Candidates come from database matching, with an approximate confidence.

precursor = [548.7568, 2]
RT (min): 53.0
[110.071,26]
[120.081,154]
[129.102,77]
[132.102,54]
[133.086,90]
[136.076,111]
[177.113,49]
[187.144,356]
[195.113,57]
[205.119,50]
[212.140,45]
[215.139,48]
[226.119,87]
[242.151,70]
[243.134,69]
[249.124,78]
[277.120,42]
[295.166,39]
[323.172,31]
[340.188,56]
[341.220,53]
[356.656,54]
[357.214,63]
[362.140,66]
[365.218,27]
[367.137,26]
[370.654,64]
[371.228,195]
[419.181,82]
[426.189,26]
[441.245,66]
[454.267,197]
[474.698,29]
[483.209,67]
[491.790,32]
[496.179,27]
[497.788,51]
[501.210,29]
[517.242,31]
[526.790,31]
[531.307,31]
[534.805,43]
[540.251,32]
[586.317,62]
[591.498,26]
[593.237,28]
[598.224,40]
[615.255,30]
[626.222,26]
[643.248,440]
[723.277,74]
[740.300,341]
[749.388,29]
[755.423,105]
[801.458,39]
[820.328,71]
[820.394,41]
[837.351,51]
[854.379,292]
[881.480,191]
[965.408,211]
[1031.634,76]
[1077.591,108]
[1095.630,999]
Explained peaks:
* 110.07 = imm H
* 120.08 = imm F
* 132.10 = y1
* 242.15 = y2-H2O
* 243.13 = y2-NH3
* 249.12 = a2
* 277.12 = b2
* 323.17 = internal PPQ
* 340.19 = y3-NH3
* 357.21 = y3
* 362.14 = b6-NH3(2+)
* 367.14 = internal DHN
* 370.65 = b6(2+)
* 419.18 = b7(2+)
* 454.27 = y4
* 474.70 = b8-NH3(2+)
* 483.21 = b8(2+)
* 496.18 = internal EDHN
* 615.26 = a5
* 626.22 = b5-NH3
* 643.25 = b5
* 723.28 = b6-NH3
* 740.30 = b6
* 820.33 = b7-NH3
* 820.39 = y7
* 837.35 = b7
* 965.41 = b8
Putative peptide: FEDHNPPQL
Certainty: 99%
Mods: none | Calculated monoisotopic mass: 1095.4985 Da | Bond coverage: 5 of 8 | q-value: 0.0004 | Species: Homo sapiens | Measured neutral mass: 1095.499 Da | Order taken from the database: F1-E2, D3-N5

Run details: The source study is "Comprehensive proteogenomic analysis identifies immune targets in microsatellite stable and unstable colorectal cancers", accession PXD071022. The material is from Homo sapiens. The sample: material: primary tumor tissue (colon); clinical group: colorectal adenocarcinoma; extract: HLA class I peptides (W6/32 immunoprecipitation). No enzymatic digestion preceded the measurement of these peptides. Instrument used: Orbitrap Ascend.